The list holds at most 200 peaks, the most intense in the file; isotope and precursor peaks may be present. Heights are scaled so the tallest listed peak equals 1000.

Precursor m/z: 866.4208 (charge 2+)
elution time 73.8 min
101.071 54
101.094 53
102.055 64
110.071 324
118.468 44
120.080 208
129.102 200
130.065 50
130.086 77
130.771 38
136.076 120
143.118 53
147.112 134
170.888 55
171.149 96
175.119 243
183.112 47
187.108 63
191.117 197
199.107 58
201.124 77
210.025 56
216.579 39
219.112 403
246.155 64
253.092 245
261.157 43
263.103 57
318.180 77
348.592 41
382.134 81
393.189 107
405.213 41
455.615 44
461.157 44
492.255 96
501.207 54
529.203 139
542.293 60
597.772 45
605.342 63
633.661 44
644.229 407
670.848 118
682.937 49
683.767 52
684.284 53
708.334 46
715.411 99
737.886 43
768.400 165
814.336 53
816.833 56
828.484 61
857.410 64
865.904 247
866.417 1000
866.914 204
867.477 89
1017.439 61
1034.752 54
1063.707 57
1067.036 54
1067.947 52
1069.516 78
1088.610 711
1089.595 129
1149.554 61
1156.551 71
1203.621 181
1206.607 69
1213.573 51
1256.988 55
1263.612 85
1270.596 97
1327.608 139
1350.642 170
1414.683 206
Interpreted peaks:
120.080: F immonium
136.076: Y immonium
175.119: y1
191.117: a2
219.112: b2
246.155: y2
318.180: b3
393.189: y3
405.213: b4
492.255: y4
605.342: y5
768.400: y6
857.410: p-H2O++
866.417: p++
866.914: p++ 13C
1069.516: y9
1156.551: y10
1206.607: y12-CH4SO
1213.573: y11
1270.596: y12
1327.608: y13
1414.683: y14
Hits:
- AFVSGGGSSDVYLVM(ox)AR | almost certain
Formula: C75H118N20O25S
Monoisotopic mass: 1730.8298 Da
Error: -1.6 ppm
Share of listed intensity explained: 41%
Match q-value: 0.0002
Source protein: Acyl-CoA dehydrogenase (AXG93_960s1360, A0A176VF98)
Residues: 211-227
Taxon: Marchantia polymorpha
Precursor neutral mass: 1730.827 Da
Order not shown by the fragments: A1-F2, S9-V11

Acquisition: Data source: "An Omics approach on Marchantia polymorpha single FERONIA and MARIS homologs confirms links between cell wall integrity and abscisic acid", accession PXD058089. Species: Marchantia polymorpha. Sample conditions: run type: fraction series; material: thallus with rhizoids; pooled conditions: Tak-1, Tak-2, Mpfer-1, Mpmri-1; extract: strong cation exchange fractionation; fraction: SCX fraction 7. Cleaved with trypsin. The fragmentation method was HCD, and the measurements were made on Q Exactive Plus.